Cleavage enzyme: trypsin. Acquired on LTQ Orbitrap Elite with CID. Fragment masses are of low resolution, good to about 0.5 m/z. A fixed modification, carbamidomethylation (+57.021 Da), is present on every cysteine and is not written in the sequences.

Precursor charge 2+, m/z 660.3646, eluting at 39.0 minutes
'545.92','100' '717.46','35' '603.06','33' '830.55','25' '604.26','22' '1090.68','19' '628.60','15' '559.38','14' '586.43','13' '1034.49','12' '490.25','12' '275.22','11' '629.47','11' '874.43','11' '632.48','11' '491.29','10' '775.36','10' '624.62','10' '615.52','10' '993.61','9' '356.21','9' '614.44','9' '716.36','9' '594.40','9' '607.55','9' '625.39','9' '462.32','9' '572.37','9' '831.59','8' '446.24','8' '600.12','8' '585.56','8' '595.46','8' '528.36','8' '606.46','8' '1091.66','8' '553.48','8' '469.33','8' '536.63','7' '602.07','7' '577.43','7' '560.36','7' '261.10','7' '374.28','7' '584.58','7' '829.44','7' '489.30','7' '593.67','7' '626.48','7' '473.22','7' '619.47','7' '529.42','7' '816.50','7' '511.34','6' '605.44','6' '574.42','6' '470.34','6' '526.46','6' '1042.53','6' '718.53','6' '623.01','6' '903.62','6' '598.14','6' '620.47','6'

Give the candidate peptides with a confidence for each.
DNPYILITDKK
Match probability: 99%

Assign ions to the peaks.
275.22: y2; 491.29: y4; 717.46: y6; 830.55: y7; 993.61: y8; 1090.68: y9; 545.92: y9++; 603.06: y10++; 490.25: b4; 716.36: b6; 829.44: b7; 473.22: b4-NH3; 718.53: y6 isotope; 831.59: y7 isotope; 1091.66: y9 isotope

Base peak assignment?
The peak at m/z 545.92 is the ion y9++, which here means the last 9 residues (PYILITDKK), charge 2+.